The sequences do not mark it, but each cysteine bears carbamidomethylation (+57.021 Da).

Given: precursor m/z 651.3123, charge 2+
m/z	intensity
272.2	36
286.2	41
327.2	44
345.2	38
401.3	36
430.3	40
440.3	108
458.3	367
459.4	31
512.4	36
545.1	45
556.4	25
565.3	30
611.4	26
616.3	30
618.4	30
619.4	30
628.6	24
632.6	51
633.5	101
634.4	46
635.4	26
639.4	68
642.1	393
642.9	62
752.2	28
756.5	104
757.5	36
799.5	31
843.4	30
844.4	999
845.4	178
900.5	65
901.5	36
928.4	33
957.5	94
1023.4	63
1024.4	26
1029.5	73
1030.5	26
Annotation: 618.4 [y5]; 844.4 [y7]; 957.5 [y8]; 565.3 [y10++]; 345.2 [b4]; 458.3 [b5]; 928.4 [b9]; 327.2 [b4-H2O]; 440.3 [b5-H2O]; 1023.4 [b10-H2O]; 430.3 [a5]; 900.5 [a9]; 642.1 [p-H2O++]; 459.4 [b5 isotope]; 845.4 [y7 isotope]; 1024.4 [b10-H2O isotope]
Putative IDs: {"GDTALPEEDINK": 0.90}
Modified residues: none
Elemental formula: C54H88N14O23
Theoretical neutral mass: 1300.6147 Da
Mass error: -3.6 ppm
Explained intensity: 71%
Bonds covered: 5 of 11
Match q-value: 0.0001
Order not fixed by the main ion series: G1-D2, T3-A4, P6-E7, E8-D9, I10-K12

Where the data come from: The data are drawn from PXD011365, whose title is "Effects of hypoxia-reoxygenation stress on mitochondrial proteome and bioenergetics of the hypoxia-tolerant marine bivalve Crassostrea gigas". Species of origin: Magallana gigas. The proteins were cleaved with trypsin. Fragment m/z values are accurate only to about 0.5.